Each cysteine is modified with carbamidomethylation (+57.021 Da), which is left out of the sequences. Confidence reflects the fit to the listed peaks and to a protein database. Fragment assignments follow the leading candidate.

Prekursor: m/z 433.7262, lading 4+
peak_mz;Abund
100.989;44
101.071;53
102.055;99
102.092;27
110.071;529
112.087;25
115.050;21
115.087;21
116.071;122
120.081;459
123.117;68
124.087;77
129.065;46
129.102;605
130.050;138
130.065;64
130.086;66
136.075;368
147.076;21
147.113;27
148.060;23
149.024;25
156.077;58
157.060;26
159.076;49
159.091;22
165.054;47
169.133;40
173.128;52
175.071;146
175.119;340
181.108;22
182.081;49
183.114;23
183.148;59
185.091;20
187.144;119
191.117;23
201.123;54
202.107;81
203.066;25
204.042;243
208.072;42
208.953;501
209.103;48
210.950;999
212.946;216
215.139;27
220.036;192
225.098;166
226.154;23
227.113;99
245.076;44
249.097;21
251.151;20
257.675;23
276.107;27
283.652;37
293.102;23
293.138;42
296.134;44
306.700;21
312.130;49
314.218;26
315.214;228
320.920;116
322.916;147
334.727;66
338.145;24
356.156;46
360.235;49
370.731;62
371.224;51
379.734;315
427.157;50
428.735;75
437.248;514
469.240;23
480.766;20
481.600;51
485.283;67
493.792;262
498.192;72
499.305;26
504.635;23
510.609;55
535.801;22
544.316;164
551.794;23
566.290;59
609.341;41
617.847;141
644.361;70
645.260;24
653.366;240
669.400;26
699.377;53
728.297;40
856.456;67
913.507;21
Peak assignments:
| m/z | ion |
|---|---|
| 175.119 | y(1) +R |
| 360.235 | y(3) +GK |
| 315.214 | y(5)++ +LR |
| 379.734 | y(6)++ +E |
| 437.248 | y(7)++ +D |
| 493.792 | y(8)++ +L |
| 544.316 | y(9)++ +T |
| 617.847 | y(10)++ +F |
| 653.366 | y(11)++ +A |
| 481.600 | y(12)+++ +H |
| 510.609 | y(13)+++ +S |
| 203.066 | b(2) +DS |
| 427.157 | b(4) +SH |
| 498.192 | b(5) +A |
| 645.260 | b(6) +F |
| 499.305 | y(4)-NH3 |
| 306.700 | y(5)-NH3++ |
| 370.731 | y(6)-H2O++ |
| 371.224 | y(6)-NH3++ |
| 856.456 | y(7)-NH3 |
| 428.735 | y(7)-NH3++ |
| 535.801 | y(9)-NH3++ |
| 609.341 | y(10)-NH3++ |
| 644.361 | y(11)-H2O++ |
| 728.297 | b(7)-H2O |
| 175.071 | a(2) |
| 181.108 | HA-CO internal |
| 187.144 | TL-CO internal |
| 209.103 | HA internal |
| 215.139 | TL internal |
| 225.098 | SH internal |
| 245.076 | DE internal |
| 296.134 | SHA internal |
| 312.130 | SSH internal |
| 102.055 | immonium E |
| 110.071 | immonium H |
| 112.087 | immonium R-NH3 |
| 120.081 | immonium F |
Top hit: DSSHAFTLDELRGKR (confident)
Mods: none
Elemental formula: C73H118N24O25
Mass error: +3.3 ppm
Share of listed intensity explained: 46%
Protein's organism: Homo sapiens
Observed mass: 1730.876 Da

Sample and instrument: Species: Homo sapiens. Sample details: strain: EBV-transformed B-lymphoblastoid cell line; material: cells; medium: RPMI with 10% fetal calf serum; extract: HLA-DQ bound peptides, anti-DQ affinity purification and acid elution; method: nano-LC C18, Q Exactive data-dependent acquisition, positive mode. Fragmentation was done with HCD.